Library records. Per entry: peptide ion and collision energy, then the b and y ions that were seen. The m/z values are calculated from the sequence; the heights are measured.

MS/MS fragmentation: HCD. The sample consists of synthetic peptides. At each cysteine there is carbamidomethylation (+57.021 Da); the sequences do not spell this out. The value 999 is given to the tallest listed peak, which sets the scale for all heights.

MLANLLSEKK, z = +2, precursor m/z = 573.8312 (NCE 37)
147.113	592	y1
245.132	648	b2
275.208	465	y2
316.169	153	b3
359.229	26	y6++
404.250	143	y3
430.212	38	b4
451.769	69	y8++
491.282	538	y4
543.296	83	b5
604.366	470	y5
717.451	258	y6
831.493	386	y7
902.531	999	y8
1015.615	226	y9

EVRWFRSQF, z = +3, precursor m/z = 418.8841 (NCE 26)
166.086	994	y1
437.738	101	b6++
481.254	425	b7++
513.767	361	y7++
537.278	576	y4
545.283	999	b8++
563.301	106	y8++
571.299	148	b4
684.346	66	y5

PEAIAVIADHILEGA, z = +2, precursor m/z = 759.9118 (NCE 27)
147.076	25	y2
227.103	582	b2
276.119	91	y3
298.140	999	b3
389.203	65	y4
411.224	415	b4
482.261	346	b5
509.272	402	b10++
565.814	333	b11++
581.329	301	b6
622.356	165	b12++
639.346	87	y6
686.877	232	b13++
715.388	259	b14++
754.373	109	y7
825.410	244	y8
880.477	43	b9
938.494	376	y9
1037.563	243	y10
1108.600	416	y11
1130.620	126	b11
1221.684	134	y12
1243.704	105	b12
1292.721	197	y13
1421.763	39	y14

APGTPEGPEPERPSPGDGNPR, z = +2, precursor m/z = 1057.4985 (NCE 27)
175.119	22	y1
272.172	71	y2
327.166	15	b4
443.236	999	y4
526.765	12	y10++
553.262	28	b6
639.813	56	y12++
712.337	23	y7
752.861	22	y14++
781.371	474	y15++
836.378	129	b9
836.384	129	b17++
894.419	62	y17++
896.422	69	y9
921.916	14	b19++
944.943	42	y18++
973.454	965	y19++
1021.980	24	y20++
1052.523	73	y10
1062.474	56	b11
1218.575	34	b12
1278.619	63	y12
1402.660	10	b14
1671.761	312	b17
1842.825	15	b19

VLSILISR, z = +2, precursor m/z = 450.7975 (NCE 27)
175.119	16	y1
213.160	221	b2
244.663	6	y4++
262.151	30	y2
300.192	49	b3
301.205	9	y5++
344.721	3	y6++
375.235	97	y3
401.263	7	y7++
413.276	10	b4
488.319	231	y4
526.360	5	b5
601.403	108	y5
688.435	999	y6
801.519	94	y7

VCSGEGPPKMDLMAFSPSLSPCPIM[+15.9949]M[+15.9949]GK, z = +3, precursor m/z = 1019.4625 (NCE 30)
147.113	54	y1
204.134	66	y2
260.106	174	b2
306.148	65	y5++
351.170	109	y3
404.160	40	b4
434.690	31	y7++
483.216	320	y8++
498.205	151	y4
526.732	118	y9++
533.202	77	b5
579.750	35	b11++
590.224	40	b6
636.292	63	b12++
675.317	577	y12++
701.812	80	b13++
708.342	517	y6
718.833	126	y13++
737.330	148	b14++
810.865	62	b15++
854.381	103	b16++
868.373	95	y7
912.424	39	b9
946.423	42	b18++
965.425	999	y8
1043.465	61	b10
1046.481	50	b20++
1052.457	523	y9
1158.492	63	b11
1165.541	126	y10
1252.573	140	y11
1271.576	91	b12
1349.626	593	y12
1402.616	96	b13
1436.658	142	y13
1473.653	144	b14
1620.722	109	b15
1707.754	145	b16

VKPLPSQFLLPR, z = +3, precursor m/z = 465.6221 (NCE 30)
136.589	8	y2++
175.119	144	y1
228.171	181	b2
268.184	50	b5++
272.172	447	y2
311.700	35	b6++
323.208	43	y5++
325.223	43	b3
385.256	670	y3
438.307	73	b4
449.263	10	b8++
479.279	273	y8++
498.340	840	y4
535.821	37	y9++
622.392	54	b6
645.408	999	y5
648.395	61	y11++
750.451	138	b7
773.467	134	y6
860.499	109	y7
897.519	78	b8
957.552	376	y8

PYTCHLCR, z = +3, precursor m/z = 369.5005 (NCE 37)
175.119	676	y1
261.123	67	b2
293.150	516	y4++
335.150	584	y2
373.165	133	y5++
423.689	55	y6++
448.234	999	y3
585.293	751	y4
745.323	364	y5
846.371	179	y6

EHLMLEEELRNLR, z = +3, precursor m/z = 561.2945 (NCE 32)
175.119	68	y1
267.109	264	b2
336.219	101	y5++
380.193	111	b3
400.741	30	y6++
402.246	24	y3
465.262	80	y7++
511.233	13	b4
529.783	103	y8++
586.325	258	y9++
624.317	11	b5
651.845	779	y10++
671.431	12	y5
708.387	999	y11++
753.360	11	b6
776.917	15	y12++
1058.559	4	y8

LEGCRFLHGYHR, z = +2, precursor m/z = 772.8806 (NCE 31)
175.119	999	y1
312.178	85	y2
475.241	39	y3
532.263	218	y4
535.764	53	b9++
543.291	54	y8++
616.287	67	b5
617.295	69	b10++
651.817	821	y10++
669.322	159	y5
685.825	56	b11++
716.339	39	y11++
782.406	104	y6
876.440	49	b7
929.474	187	y7
1013.499	170	b8
1070.520	64	b9
1233.583	168	b10
1370.642	361	b11